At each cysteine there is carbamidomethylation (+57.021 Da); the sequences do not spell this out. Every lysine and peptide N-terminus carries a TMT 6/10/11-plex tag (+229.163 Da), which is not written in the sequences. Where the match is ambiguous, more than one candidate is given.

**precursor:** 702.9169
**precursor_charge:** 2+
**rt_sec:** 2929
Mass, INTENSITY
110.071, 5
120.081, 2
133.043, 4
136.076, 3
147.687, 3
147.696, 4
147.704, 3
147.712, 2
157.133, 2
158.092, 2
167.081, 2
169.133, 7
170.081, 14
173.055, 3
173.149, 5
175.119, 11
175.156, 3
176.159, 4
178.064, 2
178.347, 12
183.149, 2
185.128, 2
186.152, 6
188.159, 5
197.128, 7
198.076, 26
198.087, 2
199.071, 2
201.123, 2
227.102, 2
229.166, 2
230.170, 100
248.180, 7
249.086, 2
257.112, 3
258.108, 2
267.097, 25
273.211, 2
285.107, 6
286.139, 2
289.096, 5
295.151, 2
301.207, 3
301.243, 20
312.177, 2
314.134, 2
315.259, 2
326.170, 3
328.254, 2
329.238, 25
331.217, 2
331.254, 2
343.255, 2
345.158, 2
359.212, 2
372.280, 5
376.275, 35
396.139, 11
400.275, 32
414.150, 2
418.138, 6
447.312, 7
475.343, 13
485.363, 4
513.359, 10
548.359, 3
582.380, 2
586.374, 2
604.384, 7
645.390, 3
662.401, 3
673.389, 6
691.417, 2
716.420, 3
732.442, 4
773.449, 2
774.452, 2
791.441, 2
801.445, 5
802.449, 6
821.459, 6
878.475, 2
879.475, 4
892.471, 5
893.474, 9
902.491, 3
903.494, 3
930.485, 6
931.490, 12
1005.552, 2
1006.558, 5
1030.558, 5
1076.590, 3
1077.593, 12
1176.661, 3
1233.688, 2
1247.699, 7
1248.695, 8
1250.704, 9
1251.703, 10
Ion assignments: 133.04 [imm(C(cam))] | 230.17 [whole tag] | 301.24 [a1+] | 329.24 [b1+] | 345.16 [AIC internal] | 372.28 [a2+] | 376.28 [y1+] | 400.28 [b2+] | 418.14 [CQE internal] | 475.34 [y2+] | 485.36 [a3+] | 513.36 [b3+] | 586.37 [y3-H2O+] | 604.38 [y3+] | 645.39 [a4+] | 673.39 [b4+] | 732.44 [y4+] | 773.45 [a5+] | 801.45 [b5+] | 892.47 [y5+] | 902.49 [a6+] | 903.49 [a6+ 13C] | 930.49 [b6+] | 1005.55 [y6+] | 1076.59 [y7+]
Leading candidate: VAICQEVK
Match confidence: 99%
PTMs: only the fixed ones
Elemental formula: C56[13C]8H111N13[15N]2O17S
Calculated mass: 1403.8212 Da
Mass error: -1.4 ppm
Cleavages seen: 7 of 7
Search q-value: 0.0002
Protein match: Zinc finger protein 217 (ZNF217, O75362)
Position in protein: 307-314
Precursor neutral mass: 1403.819 Da
Residues whose order the peaks leave open: none

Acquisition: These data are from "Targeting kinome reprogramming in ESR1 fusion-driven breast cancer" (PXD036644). The study's record names Homo sapiens and Mus musculus. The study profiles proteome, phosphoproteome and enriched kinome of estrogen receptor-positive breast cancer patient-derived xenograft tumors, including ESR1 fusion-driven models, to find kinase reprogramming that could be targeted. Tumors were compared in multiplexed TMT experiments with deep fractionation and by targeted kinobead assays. Sample details: material: patient-derived xenograft tumor; clinical group: ER-positive breast cancer; fraction: 04. The digestion used trypsin. Mass spectrometer LTQ Orbitrap, fragmentation HCD.